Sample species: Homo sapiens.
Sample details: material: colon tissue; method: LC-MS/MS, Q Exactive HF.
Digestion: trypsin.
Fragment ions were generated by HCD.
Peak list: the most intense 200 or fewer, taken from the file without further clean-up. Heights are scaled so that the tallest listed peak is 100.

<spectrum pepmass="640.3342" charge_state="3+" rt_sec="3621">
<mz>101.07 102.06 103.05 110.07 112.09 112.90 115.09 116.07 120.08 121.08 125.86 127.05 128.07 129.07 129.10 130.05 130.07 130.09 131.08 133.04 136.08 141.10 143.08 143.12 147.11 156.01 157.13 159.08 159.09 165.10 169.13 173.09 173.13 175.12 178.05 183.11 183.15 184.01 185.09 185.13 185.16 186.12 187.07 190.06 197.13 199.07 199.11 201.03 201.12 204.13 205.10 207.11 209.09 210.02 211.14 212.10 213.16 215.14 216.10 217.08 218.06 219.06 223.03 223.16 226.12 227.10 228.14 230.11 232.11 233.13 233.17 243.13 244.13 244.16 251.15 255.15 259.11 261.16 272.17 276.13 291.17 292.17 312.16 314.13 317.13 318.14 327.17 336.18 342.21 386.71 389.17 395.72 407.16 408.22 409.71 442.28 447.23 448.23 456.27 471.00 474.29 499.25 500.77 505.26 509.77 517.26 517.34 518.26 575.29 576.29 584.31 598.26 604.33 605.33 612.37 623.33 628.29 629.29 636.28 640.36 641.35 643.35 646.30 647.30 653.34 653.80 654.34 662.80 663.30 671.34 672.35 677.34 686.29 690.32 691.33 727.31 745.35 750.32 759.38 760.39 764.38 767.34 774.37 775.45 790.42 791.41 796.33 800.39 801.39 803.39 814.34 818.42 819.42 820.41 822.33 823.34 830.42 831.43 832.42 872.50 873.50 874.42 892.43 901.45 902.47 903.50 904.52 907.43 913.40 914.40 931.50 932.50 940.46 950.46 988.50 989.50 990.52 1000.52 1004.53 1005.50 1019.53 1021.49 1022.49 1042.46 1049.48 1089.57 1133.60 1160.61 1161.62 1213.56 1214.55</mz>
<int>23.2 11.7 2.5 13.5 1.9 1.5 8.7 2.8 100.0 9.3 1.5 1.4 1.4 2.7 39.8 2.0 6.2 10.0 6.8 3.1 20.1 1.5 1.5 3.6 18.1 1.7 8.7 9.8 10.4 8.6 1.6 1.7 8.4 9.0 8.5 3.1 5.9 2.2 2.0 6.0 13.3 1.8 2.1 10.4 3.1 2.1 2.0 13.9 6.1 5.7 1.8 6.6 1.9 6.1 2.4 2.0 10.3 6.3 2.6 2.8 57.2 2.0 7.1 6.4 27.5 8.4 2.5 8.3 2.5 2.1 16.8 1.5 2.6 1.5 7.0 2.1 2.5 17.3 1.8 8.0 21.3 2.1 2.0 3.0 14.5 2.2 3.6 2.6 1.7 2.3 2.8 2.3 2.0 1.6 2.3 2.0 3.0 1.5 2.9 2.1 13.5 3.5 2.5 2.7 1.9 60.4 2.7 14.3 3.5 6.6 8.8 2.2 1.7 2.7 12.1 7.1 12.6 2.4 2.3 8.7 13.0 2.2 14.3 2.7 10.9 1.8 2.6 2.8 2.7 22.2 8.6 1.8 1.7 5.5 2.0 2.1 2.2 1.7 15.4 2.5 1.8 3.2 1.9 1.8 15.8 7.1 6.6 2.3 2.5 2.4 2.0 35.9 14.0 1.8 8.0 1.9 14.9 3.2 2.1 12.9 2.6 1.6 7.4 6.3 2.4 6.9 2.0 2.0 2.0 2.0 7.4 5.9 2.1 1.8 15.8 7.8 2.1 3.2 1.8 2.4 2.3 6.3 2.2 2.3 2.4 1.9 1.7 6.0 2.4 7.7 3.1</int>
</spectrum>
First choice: VREAQSFISAAIEPESGK
Estimated probability: 0.99
Mods: none
Elemental formula: C83H135N23O29
Theoretical neutral mass: 1917.9796 Da
Error: +0.6 ppm
Explained intensity: 45%
Protein: Splicing regulatory glutamine/lysine-rich protein 1 (SREK1, Q8WXA9)
Location: 166-183
Taxon: Homo sapiens
Measured neutral mass: 1917.981 Da
Peak identities:
y1: 147.11
y2: 204.13
y3: 291.17
y5: 517.26
y6: 646.30
y7: 759.38
y8: 830.42
y9: 901.45
y10: 988.50
b5: 584.31
b6: 671.34
b6++: 336.18
b7: 818.42
b7++: 409.71
b8: 931.50
b9++: 509.77
b10: 1089.57
b11: 1160.61
y1-H2O: 129.10
y1-NH3: 130.09
y2-H2O: 186.12
y5-H2O: 499.25
y6-H2O: 628.29
b2-NH3++: 120.08
b6-H2O: 653.34
b6-H2O++: 327.17
b7-NH3: 801.39
b9-H2O: 1000.52
b9-H2O++: 500.77
a6: 643.35
a7: 790.42
SAA-H2O internal: 212.10
SAA internal: 230.11
PES internal: 314.13
immonium Q: 101.07
immonium E: 102.06
immonium R-NH3: 112.09
y3 isotope: 292.17
y5 isotope: 518.26
y6 isotope: 647.30
b6-H2O isotope: 654.34
b6 isotope: 672.35
y7 isotope: 760.39
b7 isotope: 819.42
y8 isotope: 831.43
y8 2nd isotope: 832.42
b8 isotope: 932.50
y10 isotope: 989.50
b11 isotope: 1161.62